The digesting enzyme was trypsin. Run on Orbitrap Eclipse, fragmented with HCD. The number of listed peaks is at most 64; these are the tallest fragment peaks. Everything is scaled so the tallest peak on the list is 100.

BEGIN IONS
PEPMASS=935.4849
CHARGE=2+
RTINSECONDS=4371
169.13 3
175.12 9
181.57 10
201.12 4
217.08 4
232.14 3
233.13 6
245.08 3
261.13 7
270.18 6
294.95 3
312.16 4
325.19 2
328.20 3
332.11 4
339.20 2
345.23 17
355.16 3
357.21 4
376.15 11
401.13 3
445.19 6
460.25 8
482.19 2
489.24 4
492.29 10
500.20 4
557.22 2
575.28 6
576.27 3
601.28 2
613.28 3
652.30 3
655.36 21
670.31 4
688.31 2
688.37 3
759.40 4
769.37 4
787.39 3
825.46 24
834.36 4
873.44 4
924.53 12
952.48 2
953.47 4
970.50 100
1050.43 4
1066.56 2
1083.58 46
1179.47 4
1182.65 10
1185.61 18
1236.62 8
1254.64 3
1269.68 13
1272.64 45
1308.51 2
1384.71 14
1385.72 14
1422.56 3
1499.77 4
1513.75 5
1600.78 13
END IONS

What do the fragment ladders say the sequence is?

With a charge of 2+, the precursor at m/z 935.4849 amounts to 1868.955 Da as a neutral molecule.

Reading from the C-terminal end, the y series starts at water plus a proton (19.018):
y1 175.12: +156.10 = R
y2 232.14: +57.02 = G
y3 345.23: +113.09 = L/I
y4 460.25: +115.02 = D
y5 575.28: +115.03 = D
y6 688.37: +113.09 = L/I
y7 759.40: +71.03 = A
y8 873.44: +114.04 = N
y9 970.50: +97.06 = P
y10 1083.58: +113.08 = L/I
y11 1182.65: +99.07 = V
y12 1269.68: +87.03 = S
y13 1384.71: +115.03 = D
y14 1513.75: +129.04 = E
y15 1600.78: +87.03 = S
Spacing between the final y ion and MH+: 269.18 = tentatively L/I + R, order unknown

The b series goes from the N-terminus, and its starting value is a proton (1.007):
b ion 270.18: +269.17 = tentatively L/I + R, order unknown
b ion 357.21: +87.03 = S
b ion 601.28: +244.07 = tentatively D + E, or M(+15.99) + P, order unknown
b ion 688.31: +87.03 = S
b ion 787.39: +99.08 = V

Putting the steps together: <269.17>SEDSVLPNALDDLGR. This is not a full sequence. L is written for L/I.

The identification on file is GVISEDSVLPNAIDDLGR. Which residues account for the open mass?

- GVI: calculated 269.174, observed 269.17
The whole peptide comes to 1868.948 Da, against 1868.955 measured.

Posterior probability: 0.99
Assignments: 175.12 [y1]; 201.12 [IS internal]; 217.08 [SE internal]; 232.14 [y2]; 245.08 [ED internal]; 270.18 [b3]; 325.19 [LPN internal]; 328.20 [y3-NH3]; 332.11 [SED internal]; 339.20 [b4-H2O]; 345.23 [y3]; 357.21 [b4]; 445.19 [ISED internal]; 460.25 [y4]; 575.28 [y5]; 601.28 [b6]; 670.31 [b7-H2O]; 688.31 [b7]; 688.37 [y6]; 759.40 [y7]; 769.37 [b8-H2O]; 787.39 [b8]; 873.44 [y8]; 952.48 [y9-H2O]; 953.47 [y9-NH3]; 970.50 [y9]; 1066.56 [y10-NH3]; 1083.58 [y10]; 1182.65 [y11]; 1269.68 [y12]; 1384.71 [y13]; 1385.72 [y13 isotope]; 1513.75 [y14]; 1600.78 [y15]